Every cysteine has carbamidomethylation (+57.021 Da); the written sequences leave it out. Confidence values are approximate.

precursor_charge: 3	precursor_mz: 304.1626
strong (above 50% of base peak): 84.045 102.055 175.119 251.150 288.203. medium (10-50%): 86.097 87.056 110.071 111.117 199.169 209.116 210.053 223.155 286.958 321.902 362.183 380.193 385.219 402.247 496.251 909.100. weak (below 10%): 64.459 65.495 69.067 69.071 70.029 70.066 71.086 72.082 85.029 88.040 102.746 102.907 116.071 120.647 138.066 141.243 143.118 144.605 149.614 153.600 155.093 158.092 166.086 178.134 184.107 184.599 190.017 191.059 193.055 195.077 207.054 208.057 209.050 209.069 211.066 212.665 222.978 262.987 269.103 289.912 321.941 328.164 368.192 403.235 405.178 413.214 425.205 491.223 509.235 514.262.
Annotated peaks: y1 175.119, y2 288.203, y2 2+ 144.605, y3 402.247, b2 251.150, b3 380.193, b4 509.235, y1-NH3 158.092, y3-NH3 385.219, y4-NH3 514.262, b3-H2O 362.183, b4-H2O 491.223, a2 223.155, E-H2O immonium 84.045, L/I immonium 86.097, N immonium 87.056, E immonium 102.055, H immonium 110.071
Assignment: HLEENLR (confident)
Theoretical neutral mass: 909.4668 Da; Precursor error: -0.9 ppm; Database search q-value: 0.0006

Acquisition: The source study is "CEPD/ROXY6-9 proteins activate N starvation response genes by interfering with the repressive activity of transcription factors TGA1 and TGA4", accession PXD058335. Biological source: Arabidopsis thaliana. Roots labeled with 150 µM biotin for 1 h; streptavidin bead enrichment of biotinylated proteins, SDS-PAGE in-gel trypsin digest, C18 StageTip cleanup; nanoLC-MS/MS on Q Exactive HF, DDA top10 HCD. Protein digestion was performed with trypsin. The spectra were recorded on Q Exactive HF. Fragments with a clear isotope pattern were recalculated as singly charged ions.